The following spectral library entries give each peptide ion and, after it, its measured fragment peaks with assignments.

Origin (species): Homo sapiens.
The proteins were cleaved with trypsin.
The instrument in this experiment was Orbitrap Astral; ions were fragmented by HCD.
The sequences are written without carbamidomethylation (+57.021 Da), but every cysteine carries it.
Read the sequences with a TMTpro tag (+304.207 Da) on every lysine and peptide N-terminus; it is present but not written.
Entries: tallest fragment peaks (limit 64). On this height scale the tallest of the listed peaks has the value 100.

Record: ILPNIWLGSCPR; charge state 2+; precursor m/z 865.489
<pre>
110.071 51
120.080 18
136.076 12
175.119 13 [y(1)]
212.102 18
252.108 14
255.144 23 [y(2)-NH3]
272.170 18 [y(2)]
287.132 13
299.673 14
305.212 35 [cleaved tag]
387.182 14
390.305 21 [a(1)]
397.172 16
418.297 98 [b(1)]
419.193 12
451.319 24
504.277 13
511.263 13 [internal PNIW]
531.382 62 [b(2)]
536.804 14
547.346 16
551.876 23
576.253 14 [y(5)]
585.371 12
591.786 12 [y(10)-NH3++]
606.374 13
620.392 21
647.834 18 [y(11)-H2O++]
664.344 17
665.372 13
668.932 13
689.342 15 [y(6)]
742.477 19 [b(4)]
765.663 12
766.650 12
794.469 14
799.935 12
840.354 17
843.492 18
854.155 21
875.425 21 [y(7)]
877.384 25
877.597 20
961.457 21
1023.512 12
1102.538 13 [y(9)]
1106.247 15
1149.606 21
1199.595 100 [y(10)]
1219.995 17
1233.745 12
1312.682 36 [y(11)]
1341.702 15
1389.743 12
1483.851 16
1556.811 16
1567.854 26
1568.848 37
1569.824 62
1572.860 21
1573.857 29
1574.864 32
1575.855 36
</pre>
Posterior probability: 99%

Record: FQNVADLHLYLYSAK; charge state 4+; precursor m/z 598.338
<pre>
110.071 52 [imm. H]
119.049 5
120.081 5 [imm. F]
136.075 100 [imm. Y]
159.091 12
212.146 4
223.107 5
249.159 7
251.149 12 [internal LH]
305.214 10 [cleaved tag]
323.226 6
366.179 5
388.287 5
390.303 5
397.230 5
418.300 9
437.215 5 [internal ADLH]
443.239 5
451.319 73 [y(1)]
452.281 31 [b(1)]
469.307 6
490.758 5
522.354 25 [y(2)]
528.300 5
531.383 20
550.295 5
580.341 19 [b(2)]
592.334 6
593.831 5 [precursor-H2O++++]
601.339 13
609.391 24 [y(3)]
615.332 53 [b(8)++]
634.572 5
644.464 20
663.359 6 [b(9)-NH3++]
671.871 18 [b(9)++]
694.384 40 [b(3)]
706.914 5
713.368 6
739.405 4
753.402 20 [b(10)++]
753.909 29 [b(10)++ isotope]
772.448 9 [y(4)]
781.441 8
784.082 7
806.466 5
809.947 6 [b(11)++]
810.451 8 [b(11)++ isotope]
819.249 8
871.463 8
887.427 7
908.540 5
911.738 5
938.769 5
963.494 6
973.748 6
979.515 19 [b(6)]
1014.606 8
1017.455 8
1032.627 5
1069.191 5
1084.048 4
1092.601 20 [b(7)]
1178.576 14
</pre>
Posterior probability: 99%

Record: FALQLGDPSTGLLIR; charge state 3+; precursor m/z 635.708
<pre>
110.071 4
175.118 12 [y(1)]
179.169 3
197.129 6
230.171 10
233.183 6
262.162 4
272.162 4 [internal TGL]
286.141 5 [internal LGD]
303.177 5
305.215 7 [cleaved tag]
316.163 4
351.165 5
392.244 5
403.248 4
420.239 6
442.741 4
452.286 9
476.251 10
478.297 4
506.287 29
522.320 4
523.318 43 [b(2)]
546.783 5
568.278 5
569.323 6
571.390 6 [y(5)]
572.304 4
581.358 4
605.031 5
605.350 11
607.337 100
608.407 8 [a(3)]
617.320 5
629.343 4
649.376 4
672.436 11 [y(6)]
676.860 4
682.411 6
688.406 6
695.462 7
705.407 5
734.401 5
743.415 7
759.468 16 [y(7)]
764.462 15 [b(4)]
766.384 4
796.453 4
797.459 6
843.939 4
856.521 59 [y(8)]
857.940 5
864.948 4
871.957 4
873.471 7
875.495 37
887.961 4
917.217 6
954.533 4
955.965 4
982.299 6
1028.585 9
1147.028 13
1468.801 5
</pre>
Posterior probability: 99%

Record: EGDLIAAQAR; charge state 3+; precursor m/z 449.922
<pre>
110.071 2
112.087 2 [imm. R-NH3]
114.066 1
115.086 4 [internal AA-CO]
116.070 2
120.080 2
143.081 4 [internal AA]
157.133 2 [internal IA-CO]
158.092 4 [y(1)-NH3]
175.118 14 [y(1)]
183.076 2
183.113 1
185.127 2 [internal IA]
186.123 1
199.179 2
200.103 5 [internal AQ]
229.129 5 [y(2)-NH3]
230.171 2
246.155 6 [y(2)]
271.140 6 [internal AAQ]
305.214 2 [cleaved tag]
323.226 2
339.176 3
340.161 3
342.176 1 [internal AAQA]
357.188 3 [y(3)-NH3]
374.213 10 [y(3)]
411.196 3
428.225 3 [y(4)-NH3]
434.257 8 [b(1)]
445.251 33 [y(4)]
473.265 2 [b(2)-H2O]
491.279 4 [b(2)]
499.259 2 [y(5)-NH3]
516.289 100 [y(5)]
534.320 2
605.302 7
606.305 93 [b(3)]
629.372 15 [y(6)]
691.392 9 [a(4)]
718.385 4
719.389 59 [b(4)]
832.472 7 [b(5)]
</pre>
Posterior probability: 99%